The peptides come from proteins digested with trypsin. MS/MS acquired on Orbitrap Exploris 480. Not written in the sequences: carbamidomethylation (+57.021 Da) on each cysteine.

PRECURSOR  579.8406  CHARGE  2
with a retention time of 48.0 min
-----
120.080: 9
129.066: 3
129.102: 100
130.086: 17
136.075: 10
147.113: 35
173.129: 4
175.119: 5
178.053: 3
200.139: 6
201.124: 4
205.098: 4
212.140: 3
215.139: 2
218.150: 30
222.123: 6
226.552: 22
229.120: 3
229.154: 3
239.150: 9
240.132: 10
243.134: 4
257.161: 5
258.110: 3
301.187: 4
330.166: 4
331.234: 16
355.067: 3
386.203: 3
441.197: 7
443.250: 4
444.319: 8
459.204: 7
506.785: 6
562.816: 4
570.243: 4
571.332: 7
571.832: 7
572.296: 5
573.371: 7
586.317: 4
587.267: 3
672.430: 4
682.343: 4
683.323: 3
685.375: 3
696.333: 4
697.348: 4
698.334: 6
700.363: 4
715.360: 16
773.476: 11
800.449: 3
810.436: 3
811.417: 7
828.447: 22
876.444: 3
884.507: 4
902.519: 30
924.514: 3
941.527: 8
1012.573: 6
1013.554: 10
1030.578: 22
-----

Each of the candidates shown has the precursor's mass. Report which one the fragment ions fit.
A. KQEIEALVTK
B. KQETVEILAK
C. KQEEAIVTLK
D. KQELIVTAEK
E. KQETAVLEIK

Result: B, KQETVEILAK. Matches among the b and y ions: 8 for A, 16 for B, 8 for C, 8 for D and 9 for E.

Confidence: 99%
Assigned peaks: y1 at 147.113 | y2 at 218.150 | y3 at 331.234 | y4 at 444.319 | y6 at 672.430 | y7 at 773.476 | y8 at 902.519 | y9 at 1030.578 | b2 at 257.161 | b3 at 386.203 | b5 at 586.317 | b6 at 715.360 | b7 at 828.447 | b8 at 941.527 | b9 at 1012.573 | b9 2+ at 506.785 | y1-H2O at 129.102 | y1-NH3 at 130.086 | y2-H2O at 200.139 | y2-NH3 at 201.124 | y8-H2O at 884.507 | y8-NH3 2+ at 443.250 | y9-NH3 at 1013.554 | b2-H2O at 239.150 | b2-NH3 at 240.132 | b6-H2O at 697.348 | b6-NH3 at 698.334 | b7-H2O at 810.436 | b7-NH3 at 811.417 | a7 at 800.449 | prec-NH3 2+ at 571.332 | int. EI-CO at 215.139 | int. VE at 229.120 | int. EI at 243.134 | int. QE at 258.110 | int. ETV at 330.166 | prec-NH3 2+ 13C at 571.832